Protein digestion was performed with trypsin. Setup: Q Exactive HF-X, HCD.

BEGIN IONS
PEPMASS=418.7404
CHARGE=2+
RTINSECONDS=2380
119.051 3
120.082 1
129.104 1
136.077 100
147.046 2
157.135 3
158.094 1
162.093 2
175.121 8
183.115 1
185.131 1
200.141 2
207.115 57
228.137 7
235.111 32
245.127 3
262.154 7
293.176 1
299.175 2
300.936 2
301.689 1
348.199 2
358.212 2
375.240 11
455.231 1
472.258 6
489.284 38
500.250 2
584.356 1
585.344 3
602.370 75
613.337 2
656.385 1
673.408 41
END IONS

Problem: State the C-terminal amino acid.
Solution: Arginine, i.e. R.

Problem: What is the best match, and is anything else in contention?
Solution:
- YALNLSR	0.99

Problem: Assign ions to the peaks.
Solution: y1 (175.121), y2 (262.154), y3 (375.240), y4 (489.284), y5 (602.370), y5++ (301.689), y6 (673.408), b2 (235.111), b3 (348.199), y1-NH3 (158.094), y2-NH3 (245.127), y3-NH3 (358.212), y4-NH3 (472.258), y5-H2O (584.356), y5-NH3 (585.344), y5-NH3++ (293.176), y6-NH3 (656.385), a2 (207.115), internal AL-CO (157.135), internal AL (185.131), internal LN-CO (200.141), internal LN (228.137), internal ALN (299.175), Imm-Y (136.077)